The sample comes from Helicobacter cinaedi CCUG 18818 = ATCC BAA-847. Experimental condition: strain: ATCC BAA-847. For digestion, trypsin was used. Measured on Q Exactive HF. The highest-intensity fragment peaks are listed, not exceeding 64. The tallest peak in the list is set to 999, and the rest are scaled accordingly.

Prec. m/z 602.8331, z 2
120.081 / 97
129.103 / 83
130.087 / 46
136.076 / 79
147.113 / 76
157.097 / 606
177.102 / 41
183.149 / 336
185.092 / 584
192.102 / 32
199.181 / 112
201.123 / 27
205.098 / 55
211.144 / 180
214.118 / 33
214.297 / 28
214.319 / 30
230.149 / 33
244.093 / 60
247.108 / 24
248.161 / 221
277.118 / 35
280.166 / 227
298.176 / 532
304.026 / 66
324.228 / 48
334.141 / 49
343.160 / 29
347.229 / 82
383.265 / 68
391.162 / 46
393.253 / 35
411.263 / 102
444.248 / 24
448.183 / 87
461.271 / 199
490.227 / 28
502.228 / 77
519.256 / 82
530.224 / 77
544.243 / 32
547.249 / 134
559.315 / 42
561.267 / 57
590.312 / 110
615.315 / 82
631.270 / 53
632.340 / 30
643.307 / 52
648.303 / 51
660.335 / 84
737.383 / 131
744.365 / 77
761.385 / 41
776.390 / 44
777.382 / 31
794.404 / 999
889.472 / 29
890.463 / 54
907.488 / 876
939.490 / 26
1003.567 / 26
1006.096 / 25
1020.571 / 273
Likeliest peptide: SPILGFENVTK - 99%
PTMs: none
Share of listed intensity explained: 83%
Protein match: Flagellar assembly factor FliW (fliW, A0ABN0BCH4)
Measured neutral mass: 1203.652 Da
Residues whose order the peaks leave open: none
Assigned peaks: y1 +K 147.11, y2 +T 248.16, y3 +V 347.23, y4 +N 461.27, y5 +E 590.31, y6 +F 737.38, y7 +G 794.40, y8 +L 907.49, y9 +I 1020.57, y10++ +P 559.32, b2 +SP 185.09, b3 +I 298.18, b4 +L 411.26, y1-H2O 129.10, y1-NH3 130.09, y2-H2O 230.15, y4-NH3 444.25, y7-H2O 776.39, y7-NH3 777.38, y8-H2O 889.47, y8-NH3 890.46, b3-H2O 280.17, b4-H2O 393.25, b9-H2O 939.49, a2 157.10, a4 383.27, GF-CO internal 177.10, PI-CO internal 183.15, VT internal 201.12, GF internal 205.10, PI internal 211.14, NV internal 214.12, EN internal 244.09, FE internal 277.12, PIL internal 324.23, GFE internal 334.14, ENV internal 343.16, FEN internal 391.16, GFEN internal 448.18, FENV internal 490.23, Imm-F 120.08